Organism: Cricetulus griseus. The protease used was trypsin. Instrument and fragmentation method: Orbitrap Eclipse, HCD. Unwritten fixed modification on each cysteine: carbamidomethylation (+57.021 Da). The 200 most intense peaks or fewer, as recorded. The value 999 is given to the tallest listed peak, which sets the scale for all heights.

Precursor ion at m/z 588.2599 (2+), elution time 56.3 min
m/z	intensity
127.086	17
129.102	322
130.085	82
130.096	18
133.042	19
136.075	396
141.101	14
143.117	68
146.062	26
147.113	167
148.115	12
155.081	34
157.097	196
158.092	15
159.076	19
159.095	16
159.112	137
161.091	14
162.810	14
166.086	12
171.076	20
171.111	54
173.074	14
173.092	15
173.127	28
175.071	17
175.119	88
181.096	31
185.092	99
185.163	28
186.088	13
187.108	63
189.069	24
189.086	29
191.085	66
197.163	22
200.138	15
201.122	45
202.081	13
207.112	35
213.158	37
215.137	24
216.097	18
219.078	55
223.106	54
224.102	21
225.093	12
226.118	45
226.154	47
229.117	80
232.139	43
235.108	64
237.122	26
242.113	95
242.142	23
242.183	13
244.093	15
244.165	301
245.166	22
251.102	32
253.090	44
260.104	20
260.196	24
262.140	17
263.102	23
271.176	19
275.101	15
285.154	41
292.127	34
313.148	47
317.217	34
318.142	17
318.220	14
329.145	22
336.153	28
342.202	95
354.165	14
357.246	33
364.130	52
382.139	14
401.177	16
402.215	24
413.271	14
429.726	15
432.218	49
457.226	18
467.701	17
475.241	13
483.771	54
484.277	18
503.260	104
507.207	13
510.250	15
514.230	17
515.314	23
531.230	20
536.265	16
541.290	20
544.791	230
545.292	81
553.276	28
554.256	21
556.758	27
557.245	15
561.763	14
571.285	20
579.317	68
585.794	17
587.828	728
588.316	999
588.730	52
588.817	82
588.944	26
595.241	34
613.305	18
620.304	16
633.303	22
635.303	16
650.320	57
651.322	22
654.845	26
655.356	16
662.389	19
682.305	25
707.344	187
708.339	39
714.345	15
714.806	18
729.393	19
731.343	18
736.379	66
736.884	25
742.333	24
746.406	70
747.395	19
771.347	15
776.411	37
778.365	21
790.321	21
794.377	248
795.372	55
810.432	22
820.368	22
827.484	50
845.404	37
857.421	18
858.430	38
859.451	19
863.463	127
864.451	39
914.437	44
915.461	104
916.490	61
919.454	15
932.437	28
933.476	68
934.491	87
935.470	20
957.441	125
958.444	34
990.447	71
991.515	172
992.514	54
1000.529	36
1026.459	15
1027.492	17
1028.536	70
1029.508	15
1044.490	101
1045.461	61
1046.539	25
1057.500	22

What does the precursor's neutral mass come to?
1174.505 Da, where the mass equals 2 times (m/z − 1.00728).

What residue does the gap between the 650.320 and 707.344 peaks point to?
A residue mass of 57.021, that of glycine (G), matches the observed gap of 57.024.

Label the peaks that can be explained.
175.119 y1, 232.139 y2, 432.218 y4, 503.260 y5, 650.320 y6, 707.344 y7, 794.377 y8, 957.441 y9, 219.078 b2, 382.139 b3, 158.092 y1-NH3, 633.303 y6-NH3, 1026.459 y10-H2O, 514.230 y10-NH3^2+, 364.130 b3-H2O, 191.085 a2, 292.127 internal SGF, 329.145 internal AAEG, 136.075 Imm-Y, 651.322 y6 isotope, 958.444 y9 isotope

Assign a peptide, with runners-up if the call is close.
MSYSGFAAEGR (confidence 99%)

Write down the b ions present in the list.
b2 and b3.

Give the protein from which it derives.
BRISC complex subunit Abraxas 2 (Abraxas2, A0A9J7FTA0), residues 292 to 302; the same sequence is also encoded elsewhere (other genes: 1).